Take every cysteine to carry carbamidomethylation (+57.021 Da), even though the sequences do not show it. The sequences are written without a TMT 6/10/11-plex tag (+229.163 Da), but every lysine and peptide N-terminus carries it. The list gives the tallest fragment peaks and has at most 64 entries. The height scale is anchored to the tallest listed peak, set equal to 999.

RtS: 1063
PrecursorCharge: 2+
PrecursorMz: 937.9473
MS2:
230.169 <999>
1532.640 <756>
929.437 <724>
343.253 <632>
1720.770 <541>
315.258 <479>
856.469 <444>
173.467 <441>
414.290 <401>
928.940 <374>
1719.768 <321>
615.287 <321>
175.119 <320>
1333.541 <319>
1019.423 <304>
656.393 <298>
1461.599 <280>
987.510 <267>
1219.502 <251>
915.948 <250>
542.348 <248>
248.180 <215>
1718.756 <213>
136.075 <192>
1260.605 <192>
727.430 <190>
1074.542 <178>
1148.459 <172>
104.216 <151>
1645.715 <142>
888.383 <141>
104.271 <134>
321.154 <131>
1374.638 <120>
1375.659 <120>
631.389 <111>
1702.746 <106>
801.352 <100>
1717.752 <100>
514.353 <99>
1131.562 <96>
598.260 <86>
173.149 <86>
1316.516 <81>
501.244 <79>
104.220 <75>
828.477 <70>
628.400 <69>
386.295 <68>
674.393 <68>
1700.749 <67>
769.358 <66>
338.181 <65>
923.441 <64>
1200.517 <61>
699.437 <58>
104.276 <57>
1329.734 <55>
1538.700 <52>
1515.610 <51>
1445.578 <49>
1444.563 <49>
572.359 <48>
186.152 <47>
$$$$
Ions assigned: 136.08 -> imm(Y); 175.12 -> y(1); 230.17 -> whole tag; 315.26 -> a(1); 321.15 -> y(2)-NH3; 338.18 -> y(2); 343.25 -> b(1); 386.30 -> a(2); 414.29 -> b(2); 501.24 -> y(3); 514.35 -> a(3); 542.35 -> b(3); 598.26 -> y(4)-NH3; 615.29 -> y(4); 628.40 -> a(4); 656.39 -> b(4); 699.44 -> a(5); 727.43 -> b(5); 801.35 -> y(6); 828.48 -> a(6); 856.47 -> b(6); 888.38 -> y(7); 928.94 -> p-H2O^2; 929.44 -> p-NH3^2; 987.51 -> b(7); 1019.42 -> y(8); 1074.54 -> b(8); 1131.56 -> b(9); 1148.46 -> y(9); 1219.50 -> y(10); 1260.61 -> b(10); 1316.52 -> y(11)-NH3; 1333.54 -> y(11); 1374.64 -> b(11); 1444.56 -> y(12)-NH3; 1445.58 -> y(12)-NH3 M+1; 1461.60 -> y(12); 1515.61 -> y(13)-NH3; 1532.64 -> y(13)
Likeliest peptide: IAQNAEMSGENYYR
Match probability: 99%
PTMs: only the fixed ones; Elemental formula: C77[13C]4H124N21[15N]O27S; Calculated mass: 1873.8832 Da; Error: -1.7 ppm; Explained intensity: 73%; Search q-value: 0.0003; Protein match: PH-response regulator protein palI/RIM9 (CTHT_0012140, G0S129); Protein positions: 185-198; Neutral mass: 1873.880 Da; Order not fixed by the main ion series: none

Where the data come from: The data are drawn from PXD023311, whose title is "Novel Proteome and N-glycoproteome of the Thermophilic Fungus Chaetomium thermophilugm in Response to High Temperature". Taxon: Thermochaetoides thermophila. Recorded for this sample: strain: CGMCC 3.17990; material: mycelium; medium: CCM medium; time: 3 days growth; temperature: 30, 50 and 55 °C mixed in one TMT set; fraction: 11. The enzyme used for digestion was trypsin. Acquired on Q Exactive Plus with HCD.